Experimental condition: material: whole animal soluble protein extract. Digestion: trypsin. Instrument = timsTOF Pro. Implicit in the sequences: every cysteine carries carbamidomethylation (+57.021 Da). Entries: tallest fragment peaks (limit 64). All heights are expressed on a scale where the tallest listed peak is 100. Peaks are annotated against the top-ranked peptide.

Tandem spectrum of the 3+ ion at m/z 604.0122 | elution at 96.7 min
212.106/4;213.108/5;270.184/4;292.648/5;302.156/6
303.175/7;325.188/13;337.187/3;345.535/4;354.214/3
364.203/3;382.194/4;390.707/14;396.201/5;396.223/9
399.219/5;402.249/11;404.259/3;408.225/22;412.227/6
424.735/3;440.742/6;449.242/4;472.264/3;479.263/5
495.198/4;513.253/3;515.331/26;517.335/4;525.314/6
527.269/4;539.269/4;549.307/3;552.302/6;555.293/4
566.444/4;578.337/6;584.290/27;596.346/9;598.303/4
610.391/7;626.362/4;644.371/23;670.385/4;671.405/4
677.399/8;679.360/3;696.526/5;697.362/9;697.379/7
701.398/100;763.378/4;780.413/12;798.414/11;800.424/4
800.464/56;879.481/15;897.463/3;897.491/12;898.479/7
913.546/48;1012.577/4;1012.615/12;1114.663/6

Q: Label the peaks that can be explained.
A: 303.18 = y3 +GAR; 402.25 = y4 +V; 515.33 = y5 +L; 644.37 = y6 +E; 701.40 = y7 +G; 800.46 = y8 +V; 913.55 = y9 +L; 1012.62 = y10 +V; 302.16 = b3 +MAV; 584.29 = b6 +APN; 697.36 = b7 +L; 798.41 = b8 +T; 897.49 = b9 +V; 626.36 = y6-H2O; 679.36 = b7-H2O; 780.41 = b8-H2O; 879.48 = b9-H2O; 270.18 = LVG internal; 325.19 = PNL internal; 396.22 = APNL internal

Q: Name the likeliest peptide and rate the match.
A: {"MAVAPNLTVLVGELVGAR": 0.99}

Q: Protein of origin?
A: Nucleolar protein 58 (EDS130_LOCUS32177, A0A815FWH5, Adineta ricciae), residues 280 to 297; the same sequence is also encoded elsewhere (other genes: 15).